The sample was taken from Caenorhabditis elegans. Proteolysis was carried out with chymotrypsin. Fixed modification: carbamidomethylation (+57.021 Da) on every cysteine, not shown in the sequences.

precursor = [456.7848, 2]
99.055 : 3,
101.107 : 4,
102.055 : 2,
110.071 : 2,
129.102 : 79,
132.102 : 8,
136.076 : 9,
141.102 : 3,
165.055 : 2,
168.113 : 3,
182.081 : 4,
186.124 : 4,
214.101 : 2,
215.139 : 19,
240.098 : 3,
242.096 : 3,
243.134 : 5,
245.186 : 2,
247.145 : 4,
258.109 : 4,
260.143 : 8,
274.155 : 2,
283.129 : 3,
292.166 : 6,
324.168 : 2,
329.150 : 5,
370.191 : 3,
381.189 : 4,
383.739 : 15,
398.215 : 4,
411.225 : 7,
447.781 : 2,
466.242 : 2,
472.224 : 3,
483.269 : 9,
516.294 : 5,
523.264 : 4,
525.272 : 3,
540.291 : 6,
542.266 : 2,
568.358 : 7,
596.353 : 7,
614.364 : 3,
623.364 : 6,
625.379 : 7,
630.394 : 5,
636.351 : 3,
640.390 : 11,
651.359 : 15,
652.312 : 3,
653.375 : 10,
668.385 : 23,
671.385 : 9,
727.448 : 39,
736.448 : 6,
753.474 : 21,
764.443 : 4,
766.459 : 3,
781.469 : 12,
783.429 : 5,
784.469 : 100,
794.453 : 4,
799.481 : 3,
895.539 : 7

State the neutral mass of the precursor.
The m/z less the proton mass (1.00728), all multiplied by 2, is 911.555 Da.

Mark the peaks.
132.10,y1 +L
245.19,y2 +I
630.39,y6
727.45,y7 +P
784.47,y8 +G
186.12,b2 +KG
668.39,b7
781.47,b8 +I
766.46,y8-H2O
168.11,b2-H2O
651.36,b7-NH3
764.44,b8-NH3
101.11,a1
640.39,a7
753.47,a8
447.78,parent-H2O++
398.22,GPSR internal
483.27,PSRAA internal
596.35,PSRAAI internal

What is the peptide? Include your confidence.
KGPSRAAIL
Estimated confidence: very high, 99%
Runners-up: none

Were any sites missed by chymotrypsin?
No missed sites.

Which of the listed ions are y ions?
y1, y2, y6, y7 and y8.

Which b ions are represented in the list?
b2, b7 and b8.